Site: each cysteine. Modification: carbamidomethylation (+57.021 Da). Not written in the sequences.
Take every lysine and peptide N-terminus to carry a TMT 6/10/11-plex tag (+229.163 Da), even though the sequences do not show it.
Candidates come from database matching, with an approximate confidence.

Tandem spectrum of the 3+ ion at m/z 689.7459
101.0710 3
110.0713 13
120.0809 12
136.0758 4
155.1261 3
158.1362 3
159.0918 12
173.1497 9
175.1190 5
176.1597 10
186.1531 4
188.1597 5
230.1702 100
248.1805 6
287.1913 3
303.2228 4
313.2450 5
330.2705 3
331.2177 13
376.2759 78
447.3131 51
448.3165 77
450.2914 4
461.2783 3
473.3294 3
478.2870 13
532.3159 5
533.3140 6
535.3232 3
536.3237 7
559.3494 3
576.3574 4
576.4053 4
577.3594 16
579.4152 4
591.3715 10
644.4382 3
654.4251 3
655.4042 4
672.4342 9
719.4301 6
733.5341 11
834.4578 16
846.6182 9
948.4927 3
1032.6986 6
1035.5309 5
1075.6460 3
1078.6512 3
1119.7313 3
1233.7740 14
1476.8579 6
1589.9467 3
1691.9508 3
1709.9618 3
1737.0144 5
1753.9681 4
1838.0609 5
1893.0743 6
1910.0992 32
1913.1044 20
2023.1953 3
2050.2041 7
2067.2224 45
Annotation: 376.2759 y1 +K; 733.5341 y2 +K; 846.6182 y3 +I; 1032.6986 y4 +W; 1119.7313 y5 +S; 1233.7740 y6 +N; 1476.8579 y8 +QD; 1589.9467 y9 +L; 1737.0144 y10 +F; 331.2177 b1 +T; 478.2870 b2 +F; 591.3715 b3 +L; 719.4301 b4 +Q; 834.4578 b5 +D; 948.4927 b6 +N; 1035.5309 b7 +S; 1691.9508 b10 +WIK; 303.2228 a1; 450.2914 a2; 2067.2224 precursor; 101.0710 imm. Q; 120.0809 imm. F; 159.0918 imm. W; 230.1702 tag ion
Proposed peptide: TFLQDNSWIKK - 99%
Formula: C88[13C]12H158N19[15N]3O24
Mass error: +1.2 ppm
Cleavages seen: 10 of 10
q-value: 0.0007
Species: Homo sapiens
Precursor neutral mass: 2066.216 Da
Residues whose order the peaks leave open: none

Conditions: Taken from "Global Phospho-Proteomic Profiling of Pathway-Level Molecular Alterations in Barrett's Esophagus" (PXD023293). Species of origin: Homo sapiens. The sample: material: esophageal biopsy; multiplexed: Barrett's esophagus, paired adjacent normal and non-Barrett's control biopsies. The enzyme used for digestion was trypsin. Acquisition instrument: Q Exactive HF-X. Where isotope peaks gave a fragment's charge, it was converted to its singly charged m/z.